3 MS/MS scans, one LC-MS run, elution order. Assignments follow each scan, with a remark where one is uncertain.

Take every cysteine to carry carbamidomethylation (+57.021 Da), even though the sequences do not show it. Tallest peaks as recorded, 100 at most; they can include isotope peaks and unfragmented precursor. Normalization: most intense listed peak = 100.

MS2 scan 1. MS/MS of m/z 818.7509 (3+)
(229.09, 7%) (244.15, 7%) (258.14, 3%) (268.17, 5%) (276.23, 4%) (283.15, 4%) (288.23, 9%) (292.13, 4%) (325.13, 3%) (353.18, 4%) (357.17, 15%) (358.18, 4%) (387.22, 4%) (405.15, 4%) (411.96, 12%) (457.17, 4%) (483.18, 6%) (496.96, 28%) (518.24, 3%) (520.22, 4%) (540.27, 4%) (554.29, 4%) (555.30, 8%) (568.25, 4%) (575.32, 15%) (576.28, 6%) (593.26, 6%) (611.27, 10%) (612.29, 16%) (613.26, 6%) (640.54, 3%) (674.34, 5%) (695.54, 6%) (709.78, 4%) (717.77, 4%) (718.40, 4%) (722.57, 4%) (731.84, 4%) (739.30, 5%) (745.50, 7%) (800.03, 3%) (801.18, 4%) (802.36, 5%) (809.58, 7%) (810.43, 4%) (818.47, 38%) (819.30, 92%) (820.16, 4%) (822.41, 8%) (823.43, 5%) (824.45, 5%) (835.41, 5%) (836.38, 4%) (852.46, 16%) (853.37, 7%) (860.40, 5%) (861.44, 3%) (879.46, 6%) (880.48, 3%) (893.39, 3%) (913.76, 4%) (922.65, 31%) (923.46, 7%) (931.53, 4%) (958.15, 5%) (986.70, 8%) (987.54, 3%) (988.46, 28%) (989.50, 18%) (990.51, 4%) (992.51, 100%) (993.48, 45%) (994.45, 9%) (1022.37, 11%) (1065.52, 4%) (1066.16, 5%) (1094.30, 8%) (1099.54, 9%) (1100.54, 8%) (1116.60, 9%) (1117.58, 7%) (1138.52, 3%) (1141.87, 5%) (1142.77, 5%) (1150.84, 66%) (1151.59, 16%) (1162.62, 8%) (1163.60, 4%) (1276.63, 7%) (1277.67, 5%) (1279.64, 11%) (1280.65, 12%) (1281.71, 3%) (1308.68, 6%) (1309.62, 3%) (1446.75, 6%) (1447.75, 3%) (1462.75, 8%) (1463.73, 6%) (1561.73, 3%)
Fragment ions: y2 288.23, y5 555.30, y6 612.29, y8 822.41, y8^2 411.96, y9 879.46, y10 992.51, y10^2 496.96, y12 1162.62, y13 1276.63, y14^2 695.54, y15 1446.75, y16 1561.73, y19^2 922.65, y20^2 958.15, y21^2 986.70, y22^2 1022.37, y24^2 1094.30, y25^2 1150.84, b3 268.17, b4 325.13, b6 483.18, b7 540.27, b8 611.27, b11 893.39, b17 1462.75, b17^2 731.84, b8-H2O 593.26, y6 isotope 613.26, y8 isotope 823.43, y9 isotope 880.48, y10 isotope 993.48, y12 isotope 1163.60, y13 isotope 1277.67, y15 isotope 1447.75, b17 isotope 1463.73
Proposed sequence: GPP[+15.9949]GSAGAPGKDGLNGLP[+15.9949]GPIGPP[+15.9949]GP[+15.9949]R [50%]; or GPP[+15.9949]GSAGAPGKDGLNGLP[+15.9949]GPIGP[+15.9949]P[+15.9949]GPR [20%]

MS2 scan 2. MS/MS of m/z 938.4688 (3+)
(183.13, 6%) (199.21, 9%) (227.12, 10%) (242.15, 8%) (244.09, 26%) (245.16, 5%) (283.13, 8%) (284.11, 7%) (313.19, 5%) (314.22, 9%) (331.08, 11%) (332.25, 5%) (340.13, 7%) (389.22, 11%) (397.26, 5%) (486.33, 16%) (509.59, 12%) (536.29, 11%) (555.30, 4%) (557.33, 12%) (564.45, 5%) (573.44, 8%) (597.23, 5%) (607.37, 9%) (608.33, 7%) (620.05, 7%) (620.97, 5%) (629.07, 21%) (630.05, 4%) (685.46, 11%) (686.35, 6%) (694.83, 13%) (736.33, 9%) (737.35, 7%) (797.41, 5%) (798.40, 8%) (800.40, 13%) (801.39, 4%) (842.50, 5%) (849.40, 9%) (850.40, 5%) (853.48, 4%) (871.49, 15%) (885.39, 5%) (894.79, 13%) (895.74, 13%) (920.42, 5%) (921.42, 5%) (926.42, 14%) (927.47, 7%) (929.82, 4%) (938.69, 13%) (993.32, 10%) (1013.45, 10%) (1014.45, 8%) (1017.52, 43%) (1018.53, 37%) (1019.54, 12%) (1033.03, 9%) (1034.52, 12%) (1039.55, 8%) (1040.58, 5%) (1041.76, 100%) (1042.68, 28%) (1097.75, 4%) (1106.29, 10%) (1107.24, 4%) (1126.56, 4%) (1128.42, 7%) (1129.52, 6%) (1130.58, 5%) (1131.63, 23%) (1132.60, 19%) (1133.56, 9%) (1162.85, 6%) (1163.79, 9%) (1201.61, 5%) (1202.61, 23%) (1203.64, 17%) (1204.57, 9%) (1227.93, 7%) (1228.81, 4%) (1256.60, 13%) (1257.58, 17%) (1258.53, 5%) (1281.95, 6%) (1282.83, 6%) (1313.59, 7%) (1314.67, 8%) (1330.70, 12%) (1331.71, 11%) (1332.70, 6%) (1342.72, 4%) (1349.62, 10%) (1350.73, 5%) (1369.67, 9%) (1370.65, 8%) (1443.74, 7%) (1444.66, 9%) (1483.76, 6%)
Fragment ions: y4 389.22, y5 536.29, y6 607.37, y7 736.33, y8 849.40, y9 920.42, y10 1017.52, y10^2 509.59, y11 1132.60, y12 1203.64, y14 1444.66, y26^2 1349.62, b2 244.09, b3 331.08, b10 1013.45, b11 1128.42, b12 1256.60, b12^2 629.07, b13 1369.67, b13^2 685.46, b20^2 1039.55, y13-NH3 1314.67, b2-NH3 227.12, b3-H2O 313.19, y3-H2O or b3-NH3 314.22, y8 isotope 850.40, b10 isotope 1014.45, y11 isotope 1133.56, y12 isotope 1204.57, b13 isotope 1370.65
Proposed sequence: DQSPGKGTLEDQIIQAN[+0.9840]PALEAFGNAK [35%]; or DQSPGKGTLEDQ[+0.9840]IIQANPALEAFGNAK [15%]; or DQSPGKGTLEDQIIQ[+0.9840]ANPALEAFGNAK [10%]

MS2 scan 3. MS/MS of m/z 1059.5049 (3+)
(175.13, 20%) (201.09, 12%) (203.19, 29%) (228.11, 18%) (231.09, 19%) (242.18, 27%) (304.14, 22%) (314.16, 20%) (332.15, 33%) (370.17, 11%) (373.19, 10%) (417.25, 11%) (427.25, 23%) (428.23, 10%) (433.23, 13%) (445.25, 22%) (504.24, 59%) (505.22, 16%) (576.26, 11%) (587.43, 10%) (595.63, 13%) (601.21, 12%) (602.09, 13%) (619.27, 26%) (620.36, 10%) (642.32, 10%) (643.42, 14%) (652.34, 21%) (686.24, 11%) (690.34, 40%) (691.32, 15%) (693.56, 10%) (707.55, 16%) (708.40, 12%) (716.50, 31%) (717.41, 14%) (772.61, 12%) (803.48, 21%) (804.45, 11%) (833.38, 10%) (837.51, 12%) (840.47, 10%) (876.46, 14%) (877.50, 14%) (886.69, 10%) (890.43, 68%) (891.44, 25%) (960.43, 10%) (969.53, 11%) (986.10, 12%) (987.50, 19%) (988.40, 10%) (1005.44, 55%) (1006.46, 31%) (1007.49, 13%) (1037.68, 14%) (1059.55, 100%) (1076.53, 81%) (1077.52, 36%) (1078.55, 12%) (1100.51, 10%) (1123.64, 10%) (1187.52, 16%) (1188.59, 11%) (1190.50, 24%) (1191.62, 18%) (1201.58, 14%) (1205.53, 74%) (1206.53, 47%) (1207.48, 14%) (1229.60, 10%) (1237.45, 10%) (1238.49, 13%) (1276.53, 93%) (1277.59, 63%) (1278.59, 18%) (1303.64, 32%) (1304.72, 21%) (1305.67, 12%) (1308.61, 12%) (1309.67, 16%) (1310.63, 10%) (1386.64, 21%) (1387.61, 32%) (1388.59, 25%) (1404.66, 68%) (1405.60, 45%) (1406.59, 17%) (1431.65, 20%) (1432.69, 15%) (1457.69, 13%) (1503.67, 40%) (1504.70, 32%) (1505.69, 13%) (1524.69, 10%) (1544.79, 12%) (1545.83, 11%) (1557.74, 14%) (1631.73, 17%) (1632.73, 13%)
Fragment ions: y1 175.13, y2 304.14, y3 433.23, y4 504.24, y5 619.27, y6 690.34, y7 803.48, y8 890.43, y9 1005.44, y10 1076.53, y11 1205.53, y12 1276.53, y13 1404.66, y14 1503.67, b2 231.09, b3 332.15, b4 445.25, b5 576.26, b7 833.38, b10 1190.50, b11 1303.64, b11^2 652.34, b12 1431.65, b12^2 716.50, b13 1544.79, b14^2 837.51, y5-H2O 601.21, y13-H2O 1386.64, y13-NH3 1387.61, b3-H2O 314.16, b4-H2O 427.25, a2 203.19, a4 or b7^2 417.25, y11-H2O or b21^2 1187.52, y4 isotope 505.22, y5 isotope 620.36, y6 isotope 691.32, y7 isotope 804.45, y8 isotope 891.44, y9 isotope 1006.46, y10 isotope 1077.52, b10 isotope 1191.62, y11 isotope 1206.53, y12 isotope 1277.59, b11 isotope 1304.72, y13-NH3 isotope 1388.59, y13 isotope 1405.60, b12 isotope 1432.69, y14 isotope 1504.70, b13 isotope 1545.83
Proposed sequence: MVTLMQEKNDLQLQ[+0.9840]VQAEADSLADAEER [40%]; or MVTLMQEKNDLQ[+0.9840]LQVQAEADSLADAEER [20%]; or MVTLMQEKNDLQLQVQ[+0.9840]AEADSLADAEER [15%]; or MVTLMQEKNDLQLQVQAEADSLADAEER picked at isotope +1 [15%]

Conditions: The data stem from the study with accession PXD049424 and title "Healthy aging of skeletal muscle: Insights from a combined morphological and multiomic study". Sample origin: Homo sapiens. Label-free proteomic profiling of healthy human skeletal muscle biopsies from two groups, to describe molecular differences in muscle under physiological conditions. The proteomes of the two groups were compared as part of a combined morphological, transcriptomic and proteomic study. Experimental condition: material: skeletal muscle biopsy; clinical group: healthy (no neuromuscular disorder); extract: whole tissue protein lysate, tryptic digest. The sample was digested using trypsin. Fragmentation was carried out by HCD, with Orbitrap Fusion Lumos as the instrument. Fragment tolerance: 0.5 m/z.